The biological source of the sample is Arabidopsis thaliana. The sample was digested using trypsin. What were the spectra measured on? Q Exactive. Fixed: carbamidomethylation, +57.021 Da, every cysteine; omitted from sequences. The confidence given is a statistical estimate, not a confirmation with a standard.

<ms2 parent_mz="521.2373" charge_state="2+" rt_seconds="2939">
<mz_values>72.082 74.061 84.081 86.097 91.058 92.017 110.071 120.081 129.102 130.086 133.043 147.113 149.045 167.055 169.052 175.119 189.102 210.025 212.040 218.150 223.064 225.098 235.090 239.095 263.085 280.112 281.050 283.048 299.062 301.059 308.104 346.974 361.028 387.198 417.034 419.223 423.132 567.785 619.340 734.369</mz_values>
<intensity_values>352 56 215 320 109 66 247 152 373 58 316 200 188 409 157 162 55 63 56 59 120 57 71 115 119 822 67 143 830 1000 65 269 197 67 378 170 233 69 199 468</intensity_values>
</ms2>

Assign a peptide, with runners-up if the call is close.
CFDVTSNAK
Reliability: 99%

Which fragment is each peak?
72.082 is Imm-V, 74.061 is Imm-T, 84.081 is Imm-K-NH3, 120.081 is Imm-F, 129.102 is y1-H2O, 130.086 is y1-NH3, 133.043 is a1, 147.113 is y1, 218.150 is y2, 280.112 is a2, 308.104 is b2, 419.223 is y4, 423.132 is b3, 619.340 is y6, 734.369 is y7

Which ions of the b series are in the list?
b2 and b3.

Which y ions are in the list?
y1, y2, y4, y6 and y7.

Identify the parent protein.
ELKS/Rab6-interacting/CAST family protein (At1g03290, Q9ZVT0), residues 171 to 179.